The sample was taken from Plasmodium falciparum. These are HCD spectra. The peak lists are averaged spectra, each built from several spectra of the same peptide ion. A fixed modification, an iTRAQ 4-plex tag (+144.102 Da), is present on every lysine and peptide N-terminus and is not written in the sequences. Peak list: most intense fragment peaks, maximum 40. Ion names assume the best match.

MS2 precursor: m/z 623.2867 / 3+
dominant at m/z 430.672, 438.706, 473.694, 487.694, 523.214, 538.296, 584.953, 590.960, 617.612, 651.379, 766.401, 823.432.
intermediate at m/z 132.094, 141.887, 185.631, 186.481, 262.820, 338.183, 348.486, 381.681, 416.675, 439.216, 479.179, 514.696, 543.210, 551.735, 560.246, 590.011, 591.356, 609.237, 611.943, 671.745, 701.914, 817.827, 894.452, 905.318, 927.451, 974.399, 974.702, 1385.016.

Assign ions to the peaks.
338.183 → y2 +YR
538.296 → y4 +SI
651.379 → y5 +I
766.401 → y6 +D
823.432 → y7 +G
894.452 → y8 +A
430.672 → b5²⁺
974.399 → b6 +N
487.694 → b6²⁺
523.214 → b7²⁺ +A
551.735 → b8²⁺ +G
609.237 → b9²⁺ +D
439.216 → y8-NH3²⁺
381.681 → b5-H3PO4²⁺
438.706 → b6-H3PO4²⁺
479.179 → b6-NH3²⁺
514.696 → b7-NH3²⁺
543.210 → b8-NH3²⁺
560.246 → b9-H3PO4²⁺
617.612 → precursor-NH3³⁺

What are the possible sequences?
* RDS[Phospho]YNNAGDISIYR (confidence 95%)

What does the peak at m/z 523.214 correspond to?
The ion at m/z 523.214 is b7²⁺, corresponding to the first 7 residues (RDSYNNA), charge 2+.

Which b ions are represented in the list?
b5, b6, b7, b8 and b9.

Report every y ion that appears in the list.
y2, y4, y5, y6, y7 and y8.